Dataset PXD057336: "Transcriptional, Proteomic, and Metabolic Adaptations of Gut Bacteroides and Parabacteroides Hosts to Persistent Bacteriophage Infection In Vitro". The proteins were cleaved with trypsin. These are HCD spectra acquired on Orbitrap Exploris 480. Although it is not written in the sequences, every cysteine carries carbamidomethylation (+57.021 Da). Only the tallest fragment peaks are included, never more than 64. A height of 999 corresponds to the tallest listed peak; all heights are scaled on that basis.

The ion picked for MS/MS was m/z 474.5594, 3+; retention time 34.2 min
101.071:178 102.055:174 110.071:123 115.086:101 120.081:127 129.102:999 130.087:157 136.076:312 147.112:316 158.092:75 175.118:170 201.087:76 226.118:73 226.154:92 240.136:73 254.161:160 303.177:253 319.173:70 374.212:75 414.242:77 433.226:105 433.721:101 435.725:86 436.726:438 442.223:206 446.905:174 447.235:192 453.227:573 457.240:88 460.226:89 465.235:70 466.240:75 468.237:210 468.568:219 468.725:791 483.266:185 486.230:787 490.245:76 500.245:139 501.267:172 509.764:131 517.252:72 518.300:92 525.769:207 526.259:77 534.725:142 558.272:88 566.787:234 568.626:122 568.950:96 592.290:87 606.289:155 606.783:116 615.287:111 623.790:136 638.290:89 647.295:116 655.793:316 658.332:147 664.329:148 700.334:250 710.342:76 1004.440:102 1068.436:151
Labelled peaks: y1 = 147.11; y7 2+ = 468.73; b4 = 486.23; b7 2+ = 435.73; b8 2+ = 500.25; b10 2+ = 638.29; y1-H2O = 129.10; y1-NH3 = 130.09; y7-CH4SO 2+ = 436.73; b2-NH3 2+ = 120.08; precursor-CH4SO 3+ = 453.23; E immonium = 102.06
Potential peptides:
1) VRDDLRDEM(ox)EK, probability 90%
PTMs: oxidation on M9 | Elemental formula: C56H96N18O23S | Intensity explained: 40% | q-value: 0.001 | Observed mass: 1420.656 Da